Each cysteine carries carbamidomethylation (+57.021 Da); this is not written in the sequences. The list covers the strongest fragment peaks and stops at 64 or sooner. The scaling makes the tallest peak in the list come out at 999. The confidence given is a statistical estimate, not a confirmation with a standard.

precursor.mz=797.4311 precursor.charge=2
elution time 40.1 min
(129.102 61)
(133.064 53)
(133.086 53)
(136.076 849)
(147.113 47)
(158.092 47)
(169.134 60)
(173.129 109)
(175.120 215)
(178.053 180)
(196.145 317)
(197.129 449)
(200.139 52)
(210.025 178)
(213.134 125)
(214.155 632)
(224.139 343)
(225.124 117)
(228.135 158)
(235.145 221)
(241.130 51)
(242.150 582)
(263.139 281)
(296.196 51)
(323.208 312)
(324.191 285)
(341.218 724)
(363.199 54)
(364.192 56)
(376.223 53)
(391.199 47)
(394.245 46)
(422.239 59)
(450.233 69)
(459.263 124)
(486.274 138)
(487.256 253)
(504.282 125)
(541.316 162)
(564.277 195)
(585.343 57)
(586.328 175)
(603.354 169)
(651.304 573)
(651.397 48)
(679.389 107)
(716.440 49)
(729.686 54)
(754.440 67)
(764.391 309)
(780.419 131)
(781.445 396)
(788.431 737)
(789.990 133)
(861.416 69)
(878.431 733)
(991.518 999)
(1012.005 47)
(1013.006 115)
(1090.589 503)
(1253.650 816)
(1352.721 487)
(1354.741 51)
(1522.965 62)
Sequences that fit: {"QLVYVLNLSNSTSR": "99%"}
Chemical formula: C69H116N20O23; Calculated monoisotopic mass: 1592.8522 Da; Precursor error: -2.9 ppm; Protein: Transportin (tnpo, Q55CQ7); Residues: 13-26; Observed mass: 1592.848 Da
Peak identities:
- Y immonium, 136.076
- y1-NH3, 158.092
- y1, 175.120
- LN-CO internal, 200.139
- a2, 214.155
- b2-H2O, 224.139
- b2-NH3, 225.124
- LN internal, 228.135
- VY-CO internal, 235.145
- b2, 242.150
- VY internal, 263.139
- b3-H2O, 323.208
- b3-NH3, 324.191
- b3, 341.218
- y3, 363.199
- LVY internal, 376.223
- y4, 450.233
- b4-H2O, 486.274
- b4-NH3, 487.256
- b4, 504.282
- y5, 564.277
- b5-H2O, 585.343
- b5-NH3, 586.328
- b5, 603.354
- y6, 651.304
- b6, 716.440
- y7, 764.391
- precursor-H2O++, 788.431
- y8-NH3, 861.416
- y8, 878.431
- y9, 991.518
- y10, 1090.589
- y11, 1253.650
- y12, 1352.721

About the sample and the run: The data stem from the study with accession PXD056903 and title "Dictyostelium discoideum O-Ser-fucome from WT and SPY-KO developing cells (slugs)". Origin (species): Dictyostelium discoideum. The sample: strain: AX3; genotype: wild type; treatment: immunoprecipitation with anti-O-Ser-fucose antibody; extract: anti-FOS immunoprecipitate. Protease: trypsin. The fragmentation method was HCD, and the measurements were made on Q Exactive Plus.